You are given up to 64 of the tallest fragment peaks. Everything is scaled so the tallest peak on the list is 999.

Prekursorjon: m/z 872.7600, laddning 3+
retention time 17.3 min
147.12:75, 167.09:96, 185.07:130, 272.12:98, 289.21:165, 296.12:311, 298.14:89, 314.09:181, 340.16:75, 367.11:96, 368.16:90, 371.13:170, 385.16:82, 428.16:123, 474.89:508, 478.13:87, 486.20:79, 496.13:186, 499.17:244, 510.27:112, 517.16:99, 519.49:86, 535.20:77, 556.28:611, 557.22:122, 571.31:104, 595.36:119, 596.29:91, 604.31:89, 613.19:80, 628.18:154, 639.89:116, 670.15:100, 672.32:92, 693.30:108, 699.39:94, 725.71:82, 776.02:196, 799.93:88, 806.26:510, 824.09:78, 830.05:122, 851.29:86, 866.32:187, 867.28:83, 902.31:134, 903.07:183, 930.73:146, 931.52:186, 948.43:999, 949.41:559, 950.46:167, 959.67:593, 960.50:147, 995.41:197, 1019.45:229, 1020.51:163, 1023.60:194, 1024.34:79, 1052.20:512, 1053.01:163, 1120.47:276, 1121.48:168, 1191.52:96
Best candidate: (+42.01)-SAPSEGGAGGGPVGGGSTATAPSAHPAVAAK
Est. probability: 99%
Runners-up: none found
Chemical formula: C109H174N34O41
Calculated mass: 2615.2576 Da
Intensity explained: 64%
Bond coverage: 18 of 30
Protein: Sin3A-associated protein 130, isoform A (Sap130, Q9XZ09)
Protein positions: 2-32
Species: Drosophila melanogaster
Neutral mass: 2615.258 Da
Residues whose order the peaks leave open: S1-A2, G11-V13, G14-T18, S23-A24, P26-V28
Fragment matches: {"147.12": "y1", "272.12": "y3-NH3", "289.21": "y3", "298.14": "b3", "367.11": "b4-H2O", "371.13": "y4-NH3", "385.16": "b4", "474.89": "y10++", "486.20": "a5", "496.13": "b5-H2O", "510.27": "y11++", "556.28": "y6", "557.22": "y6 isotope", "628.18": "b7", "693.30": "y7", "776.02": "y18++", "806.26": "y29+++", "851.29": "y9", "902.31": "y21++", "948.43": "y10", "949.41": "y10 isotope", "959.67": "y23++", "995.41": "y24++", "1019.45": "y11", "1020.51": "y11 isotope", "1023.60": "y25++", "1052.20": "y26++", "1120.47": "y12", "1121.48": "y12 isotope", "1191.52": "y13"}

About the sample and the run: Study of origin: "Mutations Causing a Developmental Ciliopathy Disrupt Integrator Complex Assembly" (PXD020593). Organisms in this study: Drosophila melanogaster and Homo sapiens. Recorded for this sample: strain: S2. The proteins were cleaved with trypsin. The spectra were recorded on Orbitrap Fusion. The fragment scans are low resolution (about ±0.5 m/z).